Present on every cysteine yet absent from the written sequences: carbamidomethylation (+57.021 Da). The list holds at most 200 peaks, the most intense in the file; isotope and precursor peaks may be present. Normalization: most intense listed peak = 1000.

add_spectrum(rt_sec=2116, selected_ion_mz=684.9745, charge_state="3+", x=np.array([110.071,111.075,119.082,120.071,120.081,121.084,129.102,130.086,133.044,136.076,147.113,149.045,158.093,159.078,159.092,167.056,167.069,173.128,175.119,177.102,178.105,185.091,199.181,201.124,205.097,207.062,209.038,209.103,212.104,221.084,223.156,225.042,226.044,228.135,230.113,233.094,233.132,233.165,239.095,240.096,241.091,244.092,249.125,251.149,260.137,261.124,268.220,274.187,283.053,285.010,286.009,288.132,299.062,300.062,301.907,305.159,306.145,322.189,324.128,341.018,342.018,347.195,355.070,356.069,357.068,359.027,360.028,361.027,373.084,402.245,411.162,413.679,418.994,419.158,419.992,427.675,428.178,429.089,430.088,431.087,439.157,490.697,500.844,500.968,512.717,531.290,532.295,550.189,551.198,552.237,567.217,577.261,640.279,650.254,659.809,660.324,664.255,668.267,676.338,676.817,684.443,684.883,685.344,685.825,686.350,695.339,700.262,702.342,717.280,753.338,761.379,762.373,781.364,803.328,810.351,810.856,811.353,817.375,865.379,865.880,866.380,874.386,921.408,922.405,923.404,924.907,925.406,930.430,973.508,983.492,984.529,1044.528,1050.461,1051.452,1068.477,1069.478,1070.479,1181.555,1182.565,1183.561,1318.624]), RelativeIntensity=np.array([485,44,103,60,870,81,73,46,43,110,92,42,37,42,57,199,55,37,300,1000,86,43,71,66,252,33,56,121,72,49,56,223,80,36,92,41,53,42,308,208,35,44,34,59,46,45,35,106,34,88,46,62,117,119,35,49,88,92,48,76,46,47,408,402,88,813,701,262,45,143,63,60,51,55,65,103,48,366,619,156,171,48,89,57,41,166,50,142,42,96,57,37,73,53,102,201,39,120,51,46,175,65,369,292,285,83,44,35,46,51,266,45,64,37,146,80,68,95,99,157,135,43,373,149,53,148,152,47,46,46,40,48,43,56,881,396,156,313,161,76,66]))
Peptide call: GFTQDDAHIFCTEEQVR, 0.99
Modifications: only the fixed ones; Formula: C87H129N25O31S; Calculated mass: 2051.9007 Da; Explained intensity: 48%; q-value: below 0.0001; Neutral mass: 2051.902 Da; Stretches of unproven order: G1-F2
Ions assigned:
110.071,immonium H
111.075,immonium H 13C
120.081,immonium F
121.084,immonium F 13C
133.044,immonium C(cam)
158.093,y1-NH3+
175.119,y1+
177.102,a2+
178.105,a2+ 13C
205.097,b2+
209.103,int AH
212.104,int TQ-H2O
223.156,int HI-CO
228.135,int QV
230.113,int TQ
244.092,int QD
251.149,int HI
274.187,y2+
288.132,b3-H2O+
306.145,b3+
322.189,int AHI
324.128,int DAH
402.245,y3+
427.675,b8-H2O++
428.178,b8-H2O++ 13C
439.157,int DDAH
531.290,y4+
532.295,y4+ 13C
659.809,y10++
660.324,y5+
664.255,b6+
695.339,y11++
717.280,b7-H2O+
761.379,y6+
810.351,y13++
810.856,y13++ 13C
811.353,y13++ 13C2
865.379,y14-H2O++
865.880,y14-NH3++
866.380,y14-NH3++ 13C
874.386,y14++
921.408,y7+
922.405,y7+ 13C
923.404,y7+ 13C2
924.907,y15++
925.406,y15++ 13C
1050.461,y8-H2O+
1051.452,y8-NH3+
1068.477,y8+
1069.478,y8+ 13C
1070.479,y8+ 13C2
1181.555,y9+
1182.565,y9+ 13C
1183.561,y9+ 13C2
1318.624,y10+

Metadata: Digestion protease: trypsin. Setup: Q Exactive, HCD.